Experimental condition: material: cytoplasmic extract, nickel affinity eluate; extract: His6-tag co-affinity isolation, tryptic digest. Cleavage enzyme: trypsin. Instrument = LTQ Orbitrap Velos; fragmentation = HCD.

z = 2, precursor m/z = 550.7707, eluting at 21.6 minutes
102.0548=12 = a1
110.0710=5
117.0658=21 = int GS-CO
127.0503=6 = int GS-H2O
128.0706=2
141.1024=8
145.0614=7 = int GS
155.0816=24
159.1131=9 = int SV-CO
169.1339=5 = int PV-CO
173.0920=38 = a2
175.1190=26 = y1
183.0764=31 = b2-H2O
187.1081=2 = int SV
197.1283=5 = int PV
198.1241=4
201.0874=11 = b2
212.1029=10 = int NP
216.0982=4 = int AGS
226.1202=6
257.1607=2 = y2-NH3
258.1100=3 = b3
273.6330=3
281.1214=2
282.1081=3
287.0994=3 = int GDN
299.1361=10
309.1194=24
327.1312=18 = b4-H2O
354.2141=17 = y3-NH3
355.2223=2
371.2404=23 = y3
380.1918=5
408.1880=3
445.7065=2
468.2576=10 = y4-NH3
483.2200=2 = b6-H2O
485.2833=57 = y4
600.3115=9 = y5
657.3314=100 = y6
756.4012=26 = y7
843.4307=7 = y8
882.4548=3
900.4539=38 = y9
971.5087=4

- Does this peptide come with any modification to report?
  No modifications to list.

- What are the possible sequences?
  #1 EAGSVGDNPVR (prob. 0.99)